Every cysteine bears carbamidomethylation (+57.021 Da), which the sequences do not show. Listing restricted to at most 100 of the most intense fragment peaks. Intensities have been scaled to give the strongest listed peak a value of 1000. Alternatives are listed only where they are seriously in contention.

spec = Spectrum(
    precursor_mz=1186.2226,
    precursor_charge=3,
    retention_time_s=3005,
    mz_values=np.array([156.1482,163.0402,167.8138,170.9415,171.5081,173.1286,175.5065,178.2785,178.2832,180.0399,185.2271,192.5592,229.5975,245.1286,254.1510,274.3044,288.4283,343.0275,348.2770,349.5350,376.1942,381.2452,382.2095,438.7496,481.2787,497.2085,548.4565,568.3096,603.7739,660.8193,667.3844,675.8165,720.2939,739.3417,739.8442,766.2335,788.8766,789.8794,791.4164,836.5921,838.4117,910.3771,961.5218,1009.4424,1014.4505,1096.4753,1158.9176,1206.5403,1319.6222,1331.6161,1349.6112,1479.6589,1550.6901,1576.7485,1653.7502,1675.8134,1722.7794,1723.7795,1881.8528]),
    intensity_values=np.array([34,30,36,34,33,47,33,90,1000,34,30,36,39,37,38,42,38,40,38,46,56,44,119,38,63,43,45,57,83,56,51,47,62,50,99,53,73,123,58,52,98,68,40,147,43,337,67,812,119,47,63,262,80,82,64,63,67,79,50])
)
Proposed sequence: ERIDYM(+15.99)DVSPKQVVSAATACIPFLENDDSNR [highly likely, 90%]
Modified residues: oxidation on M6 | Molecular formula: C150H238N42O54S2 | Share of listed intensity explained: 34% | Backbone bonds with an ion: 9 of 30
Annotated peaks:
376.1942	y3
382.2095	b3-NH3
603.7739	y10++
675.8165	b11++
720.2939	y6
739.8442	b12++
1206.5403	y10
1319.6222	y11
1479.6589	y12
1550.6901	y13
1722.7794	y15
1723.7795	y15 isotope

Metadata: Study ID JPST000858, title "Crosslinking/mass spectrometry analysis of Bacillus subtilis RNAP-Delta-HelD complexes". Crosslinking mass spectrometry was used to probe how binding of the delta subunit and HelD reshapes Bacillus subtilis RNA polymerase. RNAP purified from a helD/rpoE deletion strain was assembled alone, with delta, with HelD, or with both. Each complex was crosslinked with sulfo-SDA and analysed unfractionated and as size-exclusion fractions enriched for crosslinked peptides. Sample conditions: organism: Bacillus subtilis; material: purified RNA polymerase complex; genotype: RNAP from helD and rpoE (delta) deletion strain; treatment: HelD added; extract: SEC-enriched crosslinked peptides; fraction: SEC fraction 5. Proteolysis was carried out with trypsin. The peptides were measured on Orbitrap Fusion Lumos.